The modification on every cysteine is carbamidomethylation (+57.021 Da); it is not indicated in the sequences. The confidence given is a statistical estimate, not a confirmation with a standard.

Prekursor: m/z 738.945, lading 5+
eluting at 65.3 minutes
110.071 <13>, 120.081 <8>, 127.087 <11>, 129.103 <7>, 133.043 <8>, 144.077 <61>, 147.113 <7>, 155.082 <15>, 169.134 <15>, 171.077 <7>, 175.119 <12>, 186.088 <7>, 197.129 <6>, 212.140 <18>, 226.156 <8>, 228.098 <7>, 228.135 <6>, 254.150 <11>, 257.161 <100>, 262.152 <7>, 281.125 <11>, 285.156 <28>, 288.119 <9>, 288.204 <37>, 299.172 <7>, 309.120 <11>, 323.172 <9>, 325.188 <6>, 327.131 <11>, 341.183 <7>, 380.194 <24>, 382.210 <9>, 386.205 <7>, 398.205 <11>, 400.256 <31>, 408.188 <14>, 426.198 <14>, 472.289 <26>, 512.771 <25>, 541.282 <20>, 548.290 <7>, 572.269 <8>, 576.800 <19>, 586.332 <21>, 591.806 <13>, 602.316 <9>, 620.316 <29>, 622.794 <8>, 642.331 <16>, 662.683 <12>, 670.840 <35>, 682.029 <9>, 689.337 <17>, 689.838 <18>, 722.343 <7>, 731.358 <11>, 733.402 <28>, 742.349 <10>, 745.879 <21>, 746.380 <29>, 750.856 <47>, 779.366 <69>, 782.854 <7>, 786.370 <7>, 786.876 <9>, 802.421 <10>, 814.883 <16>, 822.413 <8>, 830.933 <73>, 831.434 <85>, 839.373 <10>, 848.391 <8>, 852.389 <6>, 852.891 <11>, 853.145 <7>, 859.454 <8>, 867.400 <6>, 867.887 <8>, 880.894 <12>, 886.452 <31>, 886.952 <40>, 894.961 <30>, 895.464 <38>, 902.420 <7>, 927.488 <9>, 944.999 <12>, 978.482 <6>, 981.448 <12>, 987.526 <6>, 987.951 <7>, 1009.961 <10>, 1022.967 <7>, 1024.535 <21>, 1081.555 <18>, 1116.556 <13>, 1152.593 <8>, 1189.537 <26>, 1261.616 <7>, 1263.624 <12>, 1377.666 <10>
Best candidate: [Carbamyl]-KGLTEGLHGFHVHEFGDNTAGCTSAGPHFNPLSR, probability 90%
Mods: carbamylation on the N-terminus | Elemental formula: C160H236N50O50S | Theoretical neutral mass: 3689.7182 Da | Protein match: Superoxide dismutase [Cu-Zn] (SOD1, P00441) | Neutral mass: 3689.689 Da | Residues the ladder does not order: K1-T19, P27-H28, P31-L32
Peak assignments: 175.119 y1 +R, 262.152 y2 +S, 472.289 y4 +PL, 586.332 y5 +N, 733.402 y6 +F, 323.172 y8+++ +PH, 1024.535 y9 +G, 512.771 y9++, 548.290 y10++ +A, 591.806 y11++ +S, 642.331 y12++ +T, 722.343 y13++ +C, 750.856 y14++ +G, 786.370 y15++ +A, 228.135 y4-NH3++, 285.156 y5-NH3++, 742.349 y14-NH3++, 325.188 b3-NH3, 288.119 int TEG, 110.071 imm. H, 120.081 imm. F, 133.043 imm. C(cam), 786.876 y15++ 13C

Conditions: Source species: Homo sapiens. Fragmentation was carried out by HCD.